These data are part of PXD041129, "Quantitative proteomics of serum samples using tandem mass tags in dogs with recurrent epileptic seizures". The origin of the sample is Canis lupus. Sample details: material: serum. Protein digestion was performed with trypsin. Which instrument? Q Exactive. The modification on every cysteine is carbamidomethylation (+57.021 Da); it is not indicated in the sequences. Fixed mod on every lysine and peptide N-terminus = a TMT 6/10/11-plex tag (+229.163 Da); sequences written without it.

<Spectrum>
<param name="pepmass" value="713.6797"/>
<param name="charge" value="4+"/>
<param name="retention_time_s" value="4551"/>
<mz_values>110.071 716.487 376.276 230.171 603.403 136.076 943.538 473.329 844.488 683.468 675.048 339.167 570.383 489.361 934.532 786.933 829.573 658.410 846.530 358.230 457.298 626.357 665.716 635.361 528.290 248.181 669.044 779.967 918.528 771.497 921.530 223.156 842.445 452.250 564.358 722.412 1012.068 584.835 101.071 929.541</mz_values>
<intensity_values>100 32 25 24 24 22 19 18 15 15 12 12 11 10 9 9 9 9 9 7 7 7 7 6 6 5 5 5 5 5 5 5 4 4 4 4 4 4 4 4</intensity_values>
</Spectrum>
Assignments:
y1: 376.28
y2: 489.36
y3: 603.40
y4: 716.49
y5: 829.57
b1: 358.23
b2: 457.30
b3: 570.38
b4: 683.47
b5: 846.53
b9^2+: 779.97
b10^2+: 844.49
b12^2+: 943.54
b13^2+: 1012.07
b13^3+: 675.05
b12-H2O^2+: 934.53
PEKEE internal: 842.45
Q immonium: 101.07
H immonium: 110.07
Y immonium: 136.08
tag ion: 230.17
Assignment: QVLLYPEKEEPTHILNIK
Probability: 99%
Calculated mass: 2850.6828 Da | Intensity explained: 75% | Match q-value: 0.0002 | Measured neutral mass: 2850.690 Da | Stretches of unproven order: P6-E9, P11-T12